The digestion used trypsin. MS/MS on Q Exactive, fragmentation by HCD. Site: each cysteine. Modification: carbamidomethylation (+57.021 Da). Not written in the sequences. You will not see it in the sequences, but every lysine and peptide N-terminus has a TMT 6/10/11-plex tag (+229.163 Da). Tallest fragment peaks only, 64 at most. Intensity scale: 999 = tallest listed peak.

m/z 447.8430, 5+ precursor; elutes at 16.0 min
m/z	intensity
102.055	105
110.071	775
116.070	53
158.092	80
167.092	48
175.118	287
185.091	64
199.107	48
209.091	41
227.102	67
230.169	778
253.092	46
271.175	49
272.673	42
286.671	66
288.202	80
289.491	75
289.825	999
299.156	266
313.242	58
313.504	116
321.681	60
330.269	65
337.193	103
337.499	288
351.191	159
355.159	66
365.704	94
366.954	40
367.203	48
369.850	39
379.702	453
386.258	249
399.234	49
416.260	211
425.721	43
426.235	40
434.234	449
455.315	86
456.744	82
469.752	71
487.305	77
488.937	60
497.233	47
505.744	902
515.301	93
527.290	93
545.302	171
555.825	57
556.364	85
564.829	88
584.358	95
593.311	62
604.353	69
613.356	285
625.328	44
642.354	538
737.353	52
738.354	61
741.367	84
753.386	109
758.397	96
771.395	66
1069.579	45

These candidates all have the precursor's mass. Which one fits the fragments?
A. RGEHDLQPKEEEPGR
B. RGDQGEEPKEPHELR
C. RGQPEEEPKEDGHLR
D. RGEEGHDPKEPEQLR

It is D, RGEEGHDPKEPEQLR. Matched b and y ions: 2 for A, 2 for B, 4 for C and 18 for D.

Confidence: very high, 99%
Explained peaks: imm(E) = 102.055; imm(H) = 110.071; y1-NH3 = 158.092; y1 = 175.118; internal-EP-CO = 199.107; internal-EP-H2O = 209.091; internal-EP = 227.102; whole tag = 230.169; internal-HD = 253.092; y2-NH3 = 271.175; b3^2+ = 286.671; y2 = 288.202; b6^3+ = 299.156; y5^2+ = 321.681; b7^3+ = 337.499; b4^2+ = 351.191; internal-PEQ = 355.159; b8^3+ = 369.850; b5^2+ = 379.702; y3-NH3 = 399.234; y3 = 416.260; internal-PK = 455.315; internal-KE = 487.305; b9^3+ = 488.937; b7-NH3^2+ = 497.233; b7^2+ = 505.744; y4-H2O = 527.290; y4 = 545.302; y7-H2O^2+ = 555.825; y7^2+ = 564.829; internal-PKE = 584.358; y8-H2O^2+ = 604.353; y8^2+ = 613.356; y5-NH3 = 625.328; y5 = 642.354; b5-NH3 = 741.367; y6-H2O = 753.386; b5 = 758.397; y6 = 771.395